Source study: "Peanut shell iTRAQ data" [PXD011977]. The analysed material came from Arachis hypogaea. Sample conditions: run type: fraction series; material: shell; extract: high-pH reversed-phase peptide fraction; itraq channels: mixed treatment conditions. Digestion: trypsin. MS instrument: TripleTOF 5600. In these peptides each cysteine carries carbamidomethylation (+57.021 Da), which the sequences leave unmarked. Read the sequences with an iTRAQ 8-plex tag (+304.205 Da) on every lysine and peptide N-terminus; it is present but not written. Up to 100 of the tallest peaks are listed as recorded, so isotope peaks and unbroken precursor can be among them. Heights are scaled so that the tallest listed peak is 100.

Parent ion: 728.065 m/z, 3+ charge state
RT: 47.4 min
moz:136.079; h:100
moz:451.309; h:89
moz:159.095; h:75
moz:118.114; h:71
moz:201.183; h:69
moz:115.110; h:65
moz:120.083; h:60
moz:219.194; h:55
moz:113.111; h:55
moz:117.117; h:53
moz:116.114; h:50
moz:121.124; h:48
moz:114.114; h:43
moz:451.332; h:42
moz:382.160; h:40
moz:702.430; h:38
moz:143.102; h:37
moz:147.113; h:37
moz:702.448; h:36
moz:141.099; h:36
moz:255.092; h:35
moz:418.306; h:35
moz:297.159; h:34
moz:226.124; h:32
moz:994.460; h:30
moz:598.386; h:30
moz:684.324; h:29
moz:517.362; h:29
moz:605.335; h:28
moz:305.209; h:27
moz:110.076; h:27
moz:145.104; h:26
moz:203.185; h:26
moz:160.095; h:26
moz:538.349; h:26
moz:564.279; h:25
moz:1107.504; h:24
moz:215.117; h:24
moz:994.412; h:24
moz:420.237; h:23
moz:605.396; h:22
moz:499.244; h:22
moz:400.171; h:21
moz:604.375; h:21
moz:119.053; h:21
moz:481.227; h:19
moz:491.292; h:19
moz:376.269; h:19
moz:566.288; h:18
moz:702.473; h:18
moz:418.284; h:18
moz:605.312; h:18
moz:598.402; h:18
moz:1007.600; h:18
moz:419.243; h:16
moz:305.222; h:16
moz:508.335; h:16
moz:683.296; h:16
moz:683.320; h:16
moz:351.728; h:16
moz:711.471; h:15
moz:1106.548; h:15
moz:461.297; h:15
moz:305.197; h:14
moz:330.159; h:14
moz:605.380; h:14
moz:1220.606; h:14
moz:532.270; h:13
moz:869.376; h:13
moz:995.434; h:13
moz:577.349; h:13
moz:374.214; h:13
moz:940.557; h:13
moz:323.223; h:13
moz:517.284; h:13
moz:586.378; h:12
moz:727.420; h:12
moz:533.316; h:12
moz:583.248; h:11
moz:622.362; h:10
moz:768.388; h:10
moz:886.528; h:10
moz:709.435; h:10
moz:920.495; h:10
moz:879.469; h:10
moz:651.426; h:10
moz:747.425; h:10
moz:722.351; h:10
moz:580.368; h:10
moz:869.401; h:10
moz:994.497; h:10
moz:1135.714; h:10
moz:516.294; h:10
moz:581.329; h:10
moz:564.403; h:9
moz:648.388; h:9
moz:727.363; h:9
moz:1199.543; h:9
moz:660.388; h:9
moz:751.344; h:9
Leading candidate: unidentified